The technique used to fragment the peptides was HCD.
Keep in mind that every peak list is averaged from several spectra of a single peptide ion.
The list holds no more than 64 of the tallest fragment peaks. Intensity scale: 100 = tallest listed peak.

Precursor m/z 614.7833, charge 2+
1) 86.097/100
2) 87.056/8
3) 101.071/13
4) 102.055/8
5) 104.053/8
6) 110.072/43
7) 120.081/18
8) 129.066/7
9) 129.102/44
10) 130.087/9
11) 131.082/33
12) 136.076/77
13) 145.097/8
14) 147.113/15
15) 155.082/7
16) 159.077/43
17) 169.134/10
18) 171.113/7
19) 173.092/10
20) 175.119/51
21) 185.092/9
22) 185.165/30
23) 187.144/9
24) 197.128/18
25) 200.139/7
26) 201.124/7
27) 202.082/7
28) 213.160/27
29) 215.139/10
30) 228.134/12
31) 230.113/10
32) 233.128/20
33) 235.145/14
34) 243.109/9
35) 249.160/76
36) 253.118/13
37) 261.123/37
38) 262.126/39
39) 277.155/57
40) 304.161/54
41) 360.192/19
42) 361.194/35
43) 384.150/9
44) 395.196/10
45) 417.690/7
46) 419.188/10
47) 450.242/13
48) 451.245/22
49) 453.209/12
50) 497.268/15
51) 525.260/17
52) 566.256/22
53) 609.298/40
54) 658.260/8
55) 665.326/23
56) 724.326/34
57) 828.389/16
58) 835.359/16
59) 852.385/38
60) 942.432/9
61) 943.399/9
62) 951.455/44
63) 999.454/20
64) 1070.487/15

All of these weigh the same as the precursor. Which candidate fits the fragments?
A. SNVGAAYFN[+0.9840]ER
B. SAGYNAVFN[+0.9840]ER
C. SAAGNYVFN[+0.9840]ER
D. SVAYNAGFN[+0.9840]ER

Chosen: C (SAAGNYVFN[+0.9840]ER). Number of matched b and y ions: 5 for A, 7 for B, 11 for C and 4 for D.

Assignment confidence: secure
Fragment ions:
136.08 imm(Y)
304.16 y2
175.12 y1
159.08 b2
131.08 a2
665.33 y5
566.26 y4
999.45 y8
120.08 imm(F)
828.39 y6
1070.49 y9
230.11 b3
419.19 y3
384.15 b5-17
942.43 y7
243.11 internal-AGN
87.06 imm(N)
102.06 imm(E)